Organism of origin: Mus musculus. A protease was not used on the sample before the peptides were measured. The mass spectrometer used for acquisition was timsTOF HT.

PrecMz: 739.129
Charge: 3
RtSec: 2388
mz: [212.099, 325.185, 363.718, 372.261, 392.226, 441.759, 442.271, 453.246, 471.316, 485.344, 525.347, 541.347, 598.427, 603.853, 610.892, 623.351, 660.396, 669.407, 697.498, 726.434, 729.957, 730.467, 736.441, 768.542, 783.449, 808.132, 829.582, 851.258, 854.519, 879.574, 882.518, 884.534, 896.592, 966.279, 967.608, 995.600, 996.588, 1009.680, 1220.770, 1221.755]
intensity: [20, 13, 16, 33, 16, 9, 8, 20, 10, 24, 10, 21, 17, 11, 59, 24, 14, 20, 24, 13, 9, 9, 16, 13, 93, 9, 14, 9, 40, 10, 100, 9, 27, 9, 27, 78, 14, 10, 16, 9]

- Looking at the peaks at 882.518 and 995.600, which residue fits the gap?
  Difference 113.082, in line with leucine or isoleucine (L/I) (residue mass 113.084).

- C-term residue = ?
  K, lysine.

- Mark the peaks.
  y3 372.261, y4 485.344, y5 598.427, y6 697.498, y7 768.542, y8 896.592, y9 1009.680, y11 1220.770, y11^2+ 610.892, b5 541.347, b6 669.407, b7 726.434, b7^2+ 363.718, b8 783.449, b8^2+ 392.226, b9 882.518, b9^2+ 441.759, b10 995.600, b12^2+ 603.853, b13^2+ 660.396, y8-NH3 879.574, a9 854.519, a10 967.608, int(LPN) 325.185, int(PNIQ) 453.246, int(PNIQAV) 623.351

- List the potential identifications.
  RVTIAQGGVLPNIQAVLLPKK [0.99]